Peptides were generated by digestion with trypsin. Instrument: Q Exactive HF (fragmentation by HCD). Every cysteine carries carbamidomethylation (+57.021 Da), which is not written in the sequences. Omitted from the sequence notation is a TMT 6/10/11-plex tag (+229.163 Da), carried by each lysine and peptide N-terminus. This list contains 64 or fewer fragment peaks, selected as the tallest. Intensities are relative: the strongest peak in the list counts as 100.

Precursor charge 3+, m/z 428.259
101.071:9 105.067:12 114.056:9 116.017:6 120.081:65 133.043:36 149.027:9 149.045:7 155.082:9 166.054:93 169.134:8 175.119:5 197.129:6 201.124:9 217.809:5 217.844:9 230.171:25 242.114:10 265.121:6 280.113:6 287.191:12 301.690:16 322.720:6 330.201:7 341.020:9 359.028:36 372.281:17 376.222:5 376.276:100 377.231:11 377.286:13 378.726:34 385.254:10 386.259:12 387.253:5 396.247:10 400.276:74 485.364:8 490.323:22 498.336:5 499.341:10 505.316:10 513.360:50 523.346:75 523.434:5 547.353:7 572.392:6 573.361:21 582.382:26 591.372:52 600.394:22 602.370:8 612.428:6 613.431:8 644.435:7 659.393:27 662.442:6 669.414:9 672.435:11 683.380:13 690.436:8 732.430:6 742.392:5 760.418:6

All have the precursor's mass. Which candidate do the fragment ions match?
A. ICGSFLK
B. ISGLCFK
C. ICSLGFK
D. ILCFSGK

B. Matching b and y ions: 1 for A, 5 for B, 3 for C and 1 for D.

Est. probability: 85%
Marked peaks:
376.276 → y(1)
523.346 → y(2)
683.380 → y(3)
600.394 → b(4)
760.418 → b(5)
582.382 → b(4)-H2O
732.430 → a(5)
120.081 → immonium F
133.043 → immonium C(cam)
230.171 → whole tag